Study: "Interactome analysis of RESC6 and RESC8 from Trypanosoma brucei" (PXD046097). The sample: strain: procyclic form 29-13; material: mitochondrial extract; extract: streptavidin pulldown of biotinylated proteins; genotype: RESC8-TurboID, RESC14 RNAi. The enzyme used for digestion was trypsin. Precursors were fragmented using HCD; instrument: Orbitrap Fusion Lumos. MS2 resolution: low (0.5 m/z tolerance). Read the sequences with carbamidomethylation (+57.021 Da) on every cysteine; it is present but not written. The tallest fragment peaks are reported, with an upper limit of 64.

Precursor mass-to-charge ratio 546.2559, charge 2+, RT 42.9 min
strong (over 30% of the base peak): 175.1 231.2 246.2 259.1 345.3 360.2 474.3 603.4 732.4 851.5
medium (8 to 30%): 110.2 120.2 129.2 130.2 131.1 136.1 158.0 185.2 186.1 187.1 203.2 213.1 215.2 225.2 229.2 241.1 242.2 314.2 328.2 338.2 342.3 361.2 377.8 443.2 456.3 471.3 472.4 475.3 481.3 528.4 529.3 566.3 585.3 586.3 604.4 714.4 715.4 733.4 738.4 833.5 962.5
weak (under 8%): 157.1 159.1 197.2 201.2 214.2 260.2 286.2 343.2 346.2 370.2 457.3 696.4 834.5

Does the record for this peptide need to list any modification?
Yes, the peptide carries cyclisation to pyroglutamate on the N-terminus.

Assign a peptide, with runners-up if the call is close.
#1 [Gln->pyro-Glu]-QFTEEEVAR (prob. 99%)

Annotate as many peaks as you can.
{"120.2": "imm(F)", "157.1": "y1-H2O", "175.1": "y1", "229.2": "y2-NH3", "231.2": "a2", "241.1": "b2-H2O", "242.2": "b2-NH3", "246.2": "y2", "259.1": "b2", "328.2": "y3-NH3", "342.3": "b3-H2O", "345.3": "y3", "360.2": "b3", "456.3": "y4-H2O", "471.3": "b4-H2O", "472.4": "b4-H2O 13C", "474.3": "y4", "475.3": "y4 13C", "585.3": "y5-H2O", "603.4": "y5", "604.4": "y5 13C", "714.4": "y6-H2O", "732.4": "y6", "733.4": "y6 13C", "833.5": "y7", "834.5": "y7 13C", "962.5": "y8-H2O"}

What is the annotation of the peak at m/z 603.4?
The peak at m/z 603.4 is y5: the last 5 residues (EEVAR), charge 1+.

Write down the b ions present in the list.
b2 and b3.